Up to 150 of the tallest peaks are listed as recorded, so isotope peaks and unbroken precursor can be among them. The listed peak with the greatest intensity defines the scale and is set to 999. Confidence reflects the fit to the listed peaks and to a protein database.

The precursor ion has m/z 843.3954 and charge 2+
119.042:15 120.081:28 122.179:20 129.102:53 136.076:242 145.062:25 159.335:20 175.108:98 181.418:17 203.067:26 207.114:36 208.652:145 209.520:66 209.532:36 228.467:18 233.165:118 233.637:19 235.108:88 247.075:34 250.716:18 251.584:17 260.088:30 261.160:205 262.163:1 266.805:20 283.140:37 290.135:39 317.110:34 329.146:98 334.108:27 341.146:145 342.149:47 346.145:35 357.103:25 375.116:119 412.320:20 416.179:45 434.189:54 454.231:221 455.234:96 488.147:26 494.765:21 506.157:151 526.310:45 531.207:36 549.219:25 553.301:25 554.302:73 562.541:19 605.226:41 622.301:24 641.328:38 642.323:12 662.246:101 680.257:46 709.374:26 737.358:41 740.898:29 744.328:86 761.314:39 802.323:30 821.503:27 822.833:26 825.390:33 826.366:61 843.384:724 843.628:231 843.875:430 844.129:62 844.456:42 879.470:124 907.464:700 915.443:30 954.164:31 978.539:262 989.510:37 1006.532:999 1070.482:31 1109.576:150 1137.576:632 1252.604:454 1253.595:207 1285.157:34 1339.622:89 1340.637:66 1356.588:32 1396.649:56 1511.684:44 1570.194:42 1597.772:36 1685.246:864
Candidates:
#1 YASGRTTGIVMDSGDGV | almost certain, 99%
PTMs: none; Formula: C69H112N20O27S; Calculated monoisotopic mass: 1684.7726 Da; Intensity explained: 51%; Cleavages seen: 9 of 16; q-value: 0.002; Measured neutral mass: 1684.776 Da; Order not shown by the fragments: Y1-A2, S3-T7, G8-I9, G16-V17
Labelled peaks: 136.076 Imm-Y, 145.062 internal SG, 175.108 y(2)+, 203.067 internal DS, 207.114 a(2)+, 235.108 b(2)+, 247.075 internal MD, 260.088 internal DSG, 290.135 y(3)+, 317.110 internal SGDG, 329.146 y(4)-H2O+, 334.108 internal MDS, 346.145 internal VMD, 375.116 internal DSGD, 416.179 y(5)-H2O+, 434.189 y(5)+, 454.231 b(9)++, 494.765 b(10)-H2O++, 531.207 y(6)-H2O+, 549.219 y(6)+, 662.246 y(7)-H2O+, 680.257 y(7)+, 737.358 b(7)+, 761.314 y(8)-H2O+, 879.470 a(9)+, 907.464 b(9)+, 978.539 a(10)+, 989.510 b(10)-NH3+, 1006.532 b(10)+, 1109.576 a(11)+, 1137.576 b(11)+, 1252.604 b(12)+, 1339.622 b(13)+, 1396.649 b(14)+, 1511.684 b(15)+

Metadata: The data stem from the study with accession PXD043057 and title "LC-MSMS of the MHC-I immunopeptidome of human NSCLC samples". The origin of the sample is Homo sapiens. Sample details: material: lung tumor tissue; clinical group: non-small cell lung carcinoma; extract: MHC class I immunoprecipitation (W6/32), eluted peptides. These are peptides measured without any protease digest. Acquisition was done on orbitrap.